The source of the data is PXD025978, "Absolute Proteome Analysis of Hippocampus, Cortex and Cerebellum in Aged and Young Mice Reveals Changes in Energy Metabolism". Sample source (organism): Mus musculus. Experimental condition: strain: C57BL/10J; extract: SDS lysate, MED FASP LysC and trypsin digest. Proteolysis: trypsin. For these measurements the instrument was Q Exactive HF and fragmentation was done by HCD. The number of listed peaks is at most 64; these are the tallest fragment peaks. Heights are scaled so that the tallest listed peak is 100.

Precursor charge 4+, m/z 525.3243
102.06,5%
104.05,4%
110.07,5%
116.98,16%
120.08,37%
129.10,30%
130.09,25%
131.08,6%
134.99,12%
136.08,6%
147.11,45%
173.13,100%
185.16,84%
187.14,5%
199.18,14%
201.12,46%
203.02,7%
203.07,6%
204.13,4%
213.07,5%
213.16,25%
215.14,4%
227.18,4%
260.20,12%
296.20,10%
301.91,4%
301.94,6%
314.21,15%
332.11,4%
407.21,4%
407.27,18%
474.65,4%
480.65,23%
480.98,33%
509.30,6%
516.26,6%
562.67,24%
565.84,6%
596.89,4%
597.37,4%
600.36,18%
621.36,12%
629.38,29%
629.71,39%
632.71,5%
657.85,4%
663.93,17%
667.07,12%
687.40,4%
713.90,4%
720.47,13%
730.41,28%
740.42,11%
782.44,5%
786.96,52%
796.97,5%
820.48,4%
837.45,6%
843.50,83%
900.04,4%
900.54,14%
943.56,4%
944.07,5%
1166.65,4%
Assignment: VLSILISRKPEQIVDFLK [99%]
Modifications: none; Chemical formula: C98H168N24O26; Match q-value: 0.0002; Protein: Serine/threonine-protein phosphatase 6 regulatory subunit 3 (Ppp6r3, Q922D4); Neutral mass: 2097.268 Da
Peaks accounted for:
- 173.13: int. LS-CO
- 185.16: a2
- 843.50: y14^2
- 786.96: y13^2
- 201.12: int. LS
- 147.11: y1
- 629.71: y16^3 isotope
- 120.08: imm(F)
- 129.10: y1-H2O
- 629.38: y16^3
- 730.41: y12^2
- 213.16: b2
- 130.09: y1-NH3
- 562.67: y14^3
- 600.36: y15^3
- 407.27: y3
- 314.21: int. LSI
- 199.18: int. IL-CO
- 667.07: y17^3
- 260.20: y2
- 621.36: y5
- 296.20: int. LSI-H2O
- 102.06: imm(E)
- 944.07: y16^2 isotope
- 204.13: y3^2
- 900.04: y15^2
- 227.18: int. IL
- 943.56: y16^2